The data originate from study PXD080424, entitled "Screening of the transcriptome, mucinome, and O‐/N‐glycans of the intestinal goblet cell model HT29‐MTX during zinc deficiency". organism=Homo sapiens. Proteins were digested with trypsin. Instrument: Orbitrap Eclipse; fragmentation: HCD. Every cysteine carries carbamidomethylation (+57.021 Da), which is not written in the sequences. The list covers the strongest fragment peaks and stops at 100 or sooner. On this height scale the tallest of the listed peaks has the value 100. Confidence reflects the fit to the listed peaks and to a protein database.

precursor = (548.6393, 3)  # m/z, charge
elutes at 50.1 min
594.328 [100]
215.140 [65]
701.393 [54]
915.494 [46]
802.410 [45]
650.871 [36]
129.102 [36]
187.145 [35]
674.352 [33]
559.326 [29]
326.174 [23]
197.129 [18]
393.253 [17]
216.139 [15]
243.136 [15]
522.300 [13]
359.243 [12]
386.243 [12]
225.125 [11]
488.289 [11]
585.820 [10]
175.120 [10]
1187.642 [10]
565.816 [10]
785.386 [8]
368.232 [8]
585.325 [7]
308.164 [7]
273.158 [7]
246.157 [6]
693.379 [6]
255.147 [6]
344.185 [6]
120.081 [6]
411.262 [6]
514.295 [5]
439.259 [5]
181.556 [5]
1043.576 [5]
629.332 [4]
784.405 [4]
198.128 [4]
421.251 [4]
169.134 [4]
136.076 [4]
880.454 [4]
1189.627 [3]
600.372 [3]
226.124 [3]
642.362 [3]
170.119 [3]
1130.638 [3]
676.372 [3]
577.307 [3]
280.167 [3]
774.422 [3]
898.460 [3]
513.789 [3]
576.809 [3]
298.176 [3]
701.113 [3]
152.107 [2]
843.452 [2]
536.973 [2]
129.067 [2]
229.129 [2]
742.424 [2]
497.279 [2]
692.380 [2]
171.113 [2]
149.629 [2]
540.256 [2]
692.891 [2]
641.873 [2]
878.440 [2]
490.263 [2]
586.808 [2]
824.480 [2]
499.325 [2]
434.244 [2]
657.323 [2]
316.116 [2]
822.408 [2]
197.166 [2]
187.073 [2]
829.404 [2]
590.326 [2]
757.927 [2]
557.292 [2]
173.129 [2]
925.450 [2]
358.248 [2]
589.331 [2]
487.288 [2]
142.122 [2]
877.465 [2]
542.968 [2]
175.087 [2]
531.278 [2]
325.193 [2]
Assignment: ELTIGSKLQDAEIAR 99%
Chemical formula: C70H122N20O25 | Matched intensity: 70% | Bonds covered: 14 of 14 | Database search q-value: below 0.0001 | Taxon: Homo sapiens | Observed mass: 1642.896 Da | Residues the ladder does not order: none
Marked peaks:
y1 175.120
y2 246.157
y3 359.243
y4 488.289
y5 559.326
y5^2 280.167
y6 674.352
y7 802.410
y8 915.494
y9^2 522.300
y10 1130.638
y10^2 565.816
y11 1187.642
y11^2 594.328
y12^2 650.871
y13^2 701.393
y14^2 757.927
b2 243.136
b3 344.185
b5 514.295
y2-17 229.129
y6-17 657.323
y7-18 784.405
y7-17 785.386
y8-17 898.460
y9-17^2 513.789
y11-18^2 585.325
y11-17^2 585.820
y12-18^2 641.873
y12-17^2 642.362
y13-18^2 692.380
b2-18 225.125
b3-18 326.174
b4-18 439.259
a2 215.140
precursor-17^3 542.968
IG internal 171.113
DA internal 187.073
GSK-18 internal 255.147
GSK internal 273.158
DAE internal 316.116
IGSK internal 386.243